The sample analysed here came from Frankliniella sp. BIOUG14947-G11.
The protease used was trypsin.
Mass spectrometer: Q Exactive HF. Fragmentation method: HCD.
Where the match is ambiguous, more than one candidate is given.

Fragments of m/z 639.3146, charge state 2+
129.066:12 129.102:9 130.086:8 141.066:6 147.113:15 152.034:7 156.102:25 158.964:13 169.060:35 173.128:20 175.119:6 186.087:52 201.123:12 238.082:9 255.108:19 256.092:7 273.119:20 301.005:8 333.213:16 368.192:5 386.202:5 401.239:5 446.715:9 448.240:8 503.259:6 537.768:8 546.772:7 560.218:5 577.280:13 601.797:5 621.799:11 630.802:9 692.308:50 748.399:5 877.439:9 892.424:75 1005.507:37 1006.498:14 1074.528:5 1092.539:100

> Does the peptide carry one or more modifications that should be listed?
Yes, it is modified: lactylation on K5.

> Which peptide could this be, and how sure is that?
GQSLK[Lactyl]DEDSVK
How sure: good, 90%

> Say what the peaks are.
147.113: y1 +K | 333.213: y3 +SV | 448.240: y4 +D | 577.280: y5 +E | 692.308: y6 +D | 892.424: y7 +K[Lactyl] | 446.715: y7²⁺ | 1005.507: y8 +L | 503.259: y8²⁺ | 1092.539: y9 +S | 546.772: y9²⁺ | 186.087: b2 +GQ | 273.119: b3 +S | 386.202: b4 +L | 129.102: y1-H2O | 130.086: y1-NH3 | 1074.528: y9-H2O | 537.768: y9-H2O²⁺ | 601.797: y10-H2O²⁺ | 169.060: b2-NH3 | 255.108: b3-H2O | 256.092: b3-NH3 | 368.192: b4-H2O | 630.802: precursor-NH3²⁺ | 173.128: internal-SL-CO | 201.123: internal-SL | 401.239: internal-SLK[Lactyl] | 560.218: internal-K[Lactyl]DED

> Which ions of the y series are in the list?
y1, y3, y4, y5, y6, y7, y8 and y9.

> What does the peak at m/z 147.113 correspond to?
m/z 147.113 = y1; the last residue (K), charge 1+.